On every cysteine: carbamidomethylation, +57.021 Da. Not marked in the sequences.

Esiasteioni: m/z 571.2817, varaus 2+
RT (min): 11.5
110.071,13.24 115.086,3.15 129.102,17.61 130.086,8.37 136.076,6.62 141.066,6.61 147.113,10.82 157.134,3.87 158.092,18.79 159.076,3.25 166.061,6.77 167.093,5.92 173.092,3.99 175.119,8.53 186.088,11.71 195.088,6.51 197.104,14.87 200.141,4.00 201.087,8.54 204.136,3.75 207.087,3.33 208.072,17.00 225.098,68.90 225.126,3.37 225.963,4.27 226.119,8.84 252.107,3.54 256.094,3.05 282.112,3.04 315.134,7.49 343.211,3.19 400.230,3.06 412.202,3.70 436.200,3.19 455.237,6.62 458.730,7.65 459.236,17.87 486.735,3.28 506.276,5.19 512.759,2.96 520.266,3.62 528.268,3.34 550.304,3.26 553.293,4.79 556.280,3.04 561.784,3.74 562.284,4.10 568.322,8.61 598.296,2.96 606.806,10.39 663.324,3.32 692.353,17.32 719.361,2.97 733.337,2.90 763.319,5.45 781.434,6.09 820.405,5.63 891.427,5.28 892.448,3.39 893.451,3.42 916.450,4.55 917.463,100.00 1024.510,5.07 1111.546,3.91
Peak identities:
y1 +R: 175.119
y3 +PA: 343.211
y4 +Y: 506.276
y5 +W: 692.353
y6 +Q: 820.405
y7 +P: 917.463
y7++: 459.236
b2 +SH: 225.098
y1-NH3: 158.092
b2-H2O: 207.087
a2: 197.104
precursor-H2O++: 562.284
internal-PQ: 226.119
internal-PQW: 412.202
immonium H: 110.071
immonium Y: 136.076
Rank 1: SHPQWYPAR
Match confidence: confident, 99%
Close rivals: none close
Mods: none
Chemical formula: C53H72N16O13
Calculated mass: 1140.5465 Da
Error: +2.1 ppm
Explained intensity: 53%
Backbone bonds with an ion: 6 of 8
Neutral mass: 1140.549 Da

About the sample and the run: Source organism: Scophthalmus maximus. Experimental condition: material: liver lipid droplets; time: 48 hours post-injection; treatment: PBS injection (control). The proteins were cleaved with trypsin. Setup: Q Exactive HF, HCD.